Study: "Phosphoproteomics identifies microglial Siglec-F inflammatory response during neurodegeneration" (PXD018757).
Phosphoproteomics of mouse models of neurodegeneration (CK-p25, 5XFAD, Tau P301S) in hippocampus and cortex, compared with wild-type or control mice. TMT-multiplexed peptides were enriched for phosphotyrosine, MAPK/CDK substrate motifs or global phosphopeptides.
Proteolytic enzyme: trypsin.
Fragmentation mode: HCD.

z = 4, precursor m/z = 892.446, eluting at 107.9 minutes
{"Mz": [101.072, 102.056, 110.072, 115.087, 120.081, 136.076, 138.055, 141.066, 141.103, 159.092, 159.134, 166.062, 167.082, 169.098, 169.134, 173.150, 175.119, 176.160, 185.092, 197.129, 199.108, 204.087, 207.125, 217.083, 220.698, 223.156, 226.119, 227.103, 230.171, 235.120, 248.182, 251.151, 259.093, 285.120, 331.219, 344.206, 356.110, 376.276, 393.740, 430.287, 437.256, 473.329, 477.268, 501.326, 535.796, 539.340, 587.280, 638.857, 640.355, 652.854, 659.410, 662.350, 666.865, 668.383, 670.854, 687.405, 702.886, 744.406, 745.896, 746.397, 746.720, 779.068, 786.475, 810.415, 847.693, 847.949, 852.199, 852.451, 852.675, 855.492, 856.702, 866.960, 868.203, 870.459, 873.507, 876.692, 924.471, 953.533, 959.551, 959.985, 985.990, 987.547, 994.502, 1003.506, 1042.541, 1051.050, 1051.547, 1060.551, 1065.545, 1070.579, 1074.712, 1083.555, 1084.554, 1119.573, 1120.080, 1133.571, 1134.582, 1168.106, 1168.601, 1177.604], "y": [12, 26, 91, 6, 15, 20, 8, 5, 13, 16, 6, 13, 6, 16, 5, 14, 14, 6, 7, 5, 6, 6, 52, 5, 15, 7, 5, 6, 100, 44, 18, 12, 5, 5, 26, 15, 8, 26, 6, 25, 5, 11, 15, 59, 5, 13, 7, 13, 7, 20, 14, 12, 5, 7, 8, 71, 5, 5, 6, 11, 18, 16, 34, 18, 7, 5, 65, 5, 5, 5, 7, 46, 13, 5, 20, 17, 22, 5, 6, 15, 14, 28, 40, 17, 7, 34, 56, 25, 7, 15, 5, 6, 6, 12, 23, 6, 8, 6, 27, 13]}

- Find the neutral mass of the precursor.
  3565.755 Da, i.e. (m/z − 1.00728) × 4.

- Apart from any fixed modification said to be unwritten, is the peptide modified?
  Yes: a TMT 6/10/11-plex tag on the N-terminus, oxidation on M8, phosphorylation on S12 and a TMT 6/10/11-plex tag on K26.

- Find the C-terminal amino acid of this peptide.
  K = lysine.

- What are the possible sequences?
  (tmt)-TVAWVSNM(ox)PHLS(ph)ADIESAHIEREEYK(tmt) [99%]

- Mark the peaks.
  y1 376.276, y2 539.340, y3 668.383, y5 953.533, y5++ 477.268, y8++ 666.865, y10++ 745.896, y11++ 810.415, y12++ 866.960, y13++ 924.471, y14++ 959.985, b1 331.219, b2 430.287, b3 501.326, b4 687.405, b5 786.475, b6 873.507, b7 987.547, b8 1134.582, y6-NH3 1065.545, y15-H3PO4++ 994.502, y16-H3PO4++ 1051.050, y17-H3PO4++ 1119.573, y18-H3PO4++ 1168.106, b6-H2O 855.492, a3 473.329, a4 659.410, a7 959.551, internal-PH-CO 207.125, internal-ES 217.083, internal-HL-CO 223.156, internal-PH 235.120, internal-HL 251.151, internal-EE 259.093, immonium E 102.056, immonium H 110.072, immonium Y 136.076, immonium W 159.092, whole tag 230.171, y16-H3PO4++ isotope 1051.547, y17-H3PO4++ isotope 1120.080

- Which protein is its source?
  Ras/Rap GTPase-activating protein SynGAP (Syngap1, F6SEU4), residues 1151 to 1176.

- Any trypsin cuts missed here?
  Cleavage did not occur after R22; the total is 1.

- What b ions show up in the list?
  b1, b2, b3, b4, b5, b6, b7 and b8.